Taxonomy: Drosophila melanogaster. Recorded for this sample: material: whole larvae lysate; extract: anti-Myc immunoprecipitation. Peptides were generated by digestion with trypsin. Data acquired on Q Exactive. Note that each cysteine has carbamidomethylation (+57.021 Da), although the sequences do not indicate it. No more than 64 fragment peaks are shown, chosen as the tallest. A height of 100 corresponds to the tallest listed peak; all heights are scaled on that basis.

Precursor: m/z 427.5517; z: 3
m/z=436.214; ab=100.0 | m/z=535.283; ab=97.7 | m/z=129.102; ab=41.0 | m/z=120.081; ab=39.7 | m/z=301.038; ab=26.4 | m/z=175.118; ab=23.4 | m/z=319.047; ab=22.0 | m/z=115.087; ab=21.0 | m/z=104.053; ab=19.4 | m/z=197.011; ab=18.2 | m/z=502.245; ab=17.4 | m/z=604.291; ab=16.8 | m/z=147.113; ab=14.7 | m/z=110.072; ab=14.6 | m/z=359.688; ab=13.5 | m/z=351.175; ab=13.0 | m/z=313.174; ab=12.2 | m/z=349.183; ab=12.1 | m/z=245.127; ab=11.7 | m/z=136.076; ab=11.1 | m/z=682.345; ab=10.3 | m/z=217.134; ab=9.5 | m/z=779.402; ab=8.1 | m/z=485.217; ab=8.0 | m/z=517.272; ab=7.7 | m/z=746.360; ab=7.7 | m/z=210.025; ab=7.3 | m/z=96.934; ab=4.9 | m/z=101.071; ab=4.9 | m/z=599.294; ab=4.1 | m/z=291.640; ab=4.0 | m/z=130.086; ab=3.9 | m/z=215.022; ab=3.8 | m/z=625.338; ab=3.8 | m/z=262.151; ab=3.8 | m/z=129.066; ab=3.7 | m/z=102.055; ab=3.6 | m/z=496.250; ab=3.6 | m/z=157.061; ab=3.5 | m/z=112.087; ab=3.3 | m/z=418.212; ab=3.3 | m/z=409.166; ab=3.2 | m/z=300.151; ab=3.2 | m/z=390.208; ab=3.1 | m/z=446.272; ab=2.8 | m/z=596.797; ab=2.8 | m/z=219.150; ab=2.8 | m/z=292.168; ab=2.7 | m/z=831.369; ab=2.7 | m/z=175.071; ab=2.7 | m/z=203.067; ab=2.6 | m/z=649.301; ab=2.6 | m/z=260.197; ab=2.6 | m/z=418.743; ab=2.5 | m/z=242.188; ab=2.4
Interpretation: MKQNPFVSSSR, firm, 99%
Calculated mass: 1279.6343 Da; Mass error: -0.8 ppm; Explained intensity: 57%; Backbone bonds with an ion: 7 of 10; Protein: GEO07453p1 (RpL26, Q9VVU2); Protein positions: 1-11; Precursor neutral mass: 1279.633 Da; Order not shown by the fragments: M1-N4
Fragment matches: 436.214 y4, 535.283 y5, 120.081 imm. F, 175.118 y1, 104.053 imm. M, 502.245 b4, 349.183 y3, 245.127 y2-NH3, 682.345 y6, 779.402 y7, 485.217 b4-NH3, 517.272 y5-H2O, 746.360 b6, 101.071 imm. Q, 599.294 b5, 291.640 b5-NH3 2+, 262.151 y2, 157.061 int SS-H2O, 112.087 imm. R-NH3, 300.151 b5 2+, 390.208 y7 2+, 175.071 int SS